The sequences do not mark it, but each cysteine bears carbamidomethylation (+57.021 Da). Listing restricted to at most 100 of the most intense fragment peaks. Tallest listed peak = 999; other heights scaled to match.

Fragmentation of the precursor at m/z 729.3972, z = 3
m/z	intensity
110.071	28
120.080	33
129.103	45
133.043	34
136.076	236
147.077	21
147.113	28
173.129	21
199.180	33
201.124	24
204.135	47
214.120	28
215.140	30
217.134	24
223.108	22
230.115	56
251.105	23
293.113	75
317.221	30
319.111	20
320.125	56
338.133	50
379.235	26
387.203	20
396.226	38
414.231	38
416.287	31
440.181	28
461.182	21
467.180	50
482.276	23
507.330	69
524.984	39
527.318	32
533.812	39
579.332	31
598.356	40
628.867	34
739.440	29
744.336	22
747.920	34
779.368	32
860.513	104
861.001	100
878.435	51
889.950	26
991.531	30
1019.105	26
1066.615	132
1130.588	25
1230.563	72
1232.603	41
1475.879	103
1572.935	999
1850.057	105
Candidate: SSYEFPPALKPPEDLVVLGK
Certainty: good, 90%
Formula: C103H160N22O30
Precursor error: +1.2 ppm
Organism: Homo sapiens
Precursor neutral mass: 2185.170 Da
Order not fixed by the main ion series: S1-Y3, P7-K10, P11-V16
Fragment assignments:
| m/z | ion |
|---|---|
| 1572.935 | y15+ |
| 136.076 | Y immonium |
| 1066.615 | y10+ |
| 860.513 | y16++ |
| 1475.879 | y14+ |
| 293.113 | YE internal |
| 507.330 | PPALK internal |
| 320.125 | b3-H2O+ |
| 467.180 | b4+ |
| 338.133 | b3+ |
| 204.135 | y2+ |
| 129.103 | y1-H2O+ |
| 533.812 | y10++ |
| 120.080 | F immonium |
| 416.287 | y4+ |
| 317.221 | y3+ |
| 440.181 | YEF internal |
| 147.113 | y1+ |
| 379.235 | PPAL internal |
| 251.105 | SY internal |
| 223.108 | SY-CO internal |
| 147.077 | a2+ |

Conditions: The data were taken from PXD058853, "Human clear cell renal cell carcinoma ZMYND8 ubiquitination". The sample derives from Homo sapiens. Recorded for this sample: strain: HEK293T; material: cell lysate immunoprecipitate; genotype: overexpression of tagged ZMYND8, ubiquitin and SPOP. The proteins were cleaved with trypsin. Tandem mass spectra were obtained on LTQ Orbitrap Elite. Fragment peaks have been charge-reduced to 1+ wherever their charge could be determined.